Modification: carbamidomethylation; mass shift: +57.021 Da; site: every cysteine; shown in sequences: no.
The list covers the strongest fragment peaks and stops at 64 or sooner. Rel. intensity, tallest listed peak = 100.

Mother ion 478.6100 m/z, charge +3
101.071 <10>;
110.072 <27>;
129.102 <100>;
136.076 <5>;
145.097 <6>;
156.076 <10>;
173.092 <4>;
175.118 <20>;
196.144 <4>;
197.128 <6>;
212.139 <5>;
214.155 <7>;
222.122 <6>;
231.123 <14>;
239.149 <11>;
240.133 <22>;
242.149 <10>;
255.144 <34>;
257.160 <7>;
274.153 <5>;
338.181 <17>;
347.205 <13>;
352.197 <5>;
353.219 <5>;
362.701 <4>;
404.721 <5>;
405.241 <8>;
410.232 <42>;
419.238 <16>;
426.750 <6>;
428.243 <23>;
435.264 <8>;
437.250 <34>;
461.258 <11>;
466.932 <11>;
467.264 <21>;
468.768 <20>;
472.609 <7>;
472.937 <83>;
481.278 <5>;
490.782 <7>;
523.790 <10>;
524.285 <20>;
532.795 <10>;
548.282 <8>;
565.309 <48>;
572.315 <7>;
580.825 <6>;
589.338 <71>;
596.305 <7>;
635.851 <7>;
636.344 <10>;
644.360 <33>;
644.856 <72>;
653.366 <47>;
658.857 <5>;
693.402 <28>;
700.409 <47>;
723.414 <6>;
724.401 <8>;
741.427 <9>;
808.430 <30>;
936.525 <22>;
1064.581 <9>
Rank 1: KQLQKDKQVYR
Confidence: near certain, 99%
Alternative assignments: -
Calculated monoisotopic mass: 1432.8150 Da
Share of listed intensity explained: 64%
Species: Homo sapiens
Measured neutral mass: 1432.808 Da
Ion assignments:
- precursor-NH3+++, 472.937
- y10-NH3++, 644.856
- y9++, 589.338
- y4, 565.309
- y10++, 653.366
- y3, 437.250
- y10-H2O++, 644.360
- y6, 808.430
- y5, 693.402
- y7, 936.525
- b2-NH3, 240.133
- y1, 175.118
- y7++, 468.768
- y8-NH3++, 524.285
- y2, 338.181
- y3-H2O, 419.238
- y5++, 347.205
- b2-H2O, 239.149
- imm. Q, 101.071
- internal QL, 242.149
- y8++, 532.795
- y8-H2O++, 523.790
- y8, 1064.581
- b6, 741.427
- y4-NH3, 548.282
- b6-NH3, 724.401
- b7++, 435.264
- internal QL-CO, 214.155
- precursor-H2O+++, 472.609
- b2, 257.160
- b8-NH3++, 490.782
- y9-NH3++, 580.825
- b6-H2O, 723.414
- b7-NH3++, 426.750
- y6++, 404.721
- imm. Y, 136.076
- b3-NH3, 353.219
- b4-NH3, 481.278
- b6-NH3++, 362.701

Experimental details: Organism: Homo sapiens. Sample conditions: strain: HCC1143; material: cells; extract: HLA class I bound peptides (immunoprecipitation); method: Q Exactive. Spectra were acquired by HCD fragmentation.